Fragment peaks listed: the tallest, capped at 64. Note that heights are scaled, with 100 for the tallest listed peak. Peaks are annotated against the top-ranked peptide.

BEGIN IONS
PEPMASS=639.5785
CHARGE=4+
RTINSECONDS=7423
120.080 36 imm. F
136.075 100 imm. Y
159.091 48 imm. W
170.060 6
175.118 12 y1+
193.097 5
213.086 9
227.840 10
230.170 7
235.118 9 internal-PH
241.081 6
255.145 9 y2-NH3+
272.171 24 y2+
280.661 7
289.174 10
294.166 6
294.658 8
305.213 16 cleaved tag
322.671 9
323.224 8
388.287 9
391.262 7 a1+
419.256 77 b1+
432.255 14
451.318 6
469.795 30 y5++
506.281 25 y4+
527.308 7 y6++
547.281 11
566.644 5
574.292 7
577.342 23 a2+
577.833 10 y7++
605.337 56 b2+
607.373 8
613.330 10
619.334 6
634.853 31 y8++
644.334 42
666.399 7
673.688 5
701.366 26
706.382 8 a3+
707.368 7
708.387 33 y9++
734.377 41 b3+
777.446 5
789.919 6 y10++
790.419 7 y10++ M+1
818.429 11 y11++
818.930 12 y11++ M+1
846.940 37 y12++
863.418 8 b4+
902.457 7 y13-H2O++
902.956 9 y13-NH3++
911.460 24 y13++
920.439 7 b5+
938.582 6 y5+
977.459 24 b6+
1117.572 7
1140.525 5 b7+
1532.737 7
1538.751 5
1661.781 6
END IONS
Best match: [+304.2071]-NWEEGGYFNTDK[+304.2071]PHPR (0.99)
Elemental formula: C103[13C]14H169N27[15N]4O33
Theoretical neutral mass: 2554.2850 Da
Explained intensity: 73%
Bonds covered: 14 of 15
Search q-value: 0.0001
Source protein: Fatty acid CoA ligase Acsl3 (ACSL3, O95573)
Position in protein: 510-525
Order not shown by the fragments: P13-H14

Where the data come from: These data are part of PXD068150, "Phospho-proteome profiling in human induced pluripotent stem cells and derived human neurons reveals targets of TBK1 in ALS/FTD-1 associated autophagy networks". Species of origin: Homo sapiens. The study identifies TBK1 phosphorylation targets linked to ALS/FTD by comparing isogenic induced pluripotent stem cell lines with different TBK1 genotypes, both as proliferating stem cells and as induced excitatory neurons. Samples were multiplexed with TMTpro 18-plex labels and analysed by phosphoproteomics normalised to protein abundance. Sample details: method: TMTpro 18-plex, Orbitrap HCD MS2. For digestion, trypsin was used. Fragmentation method: HCD.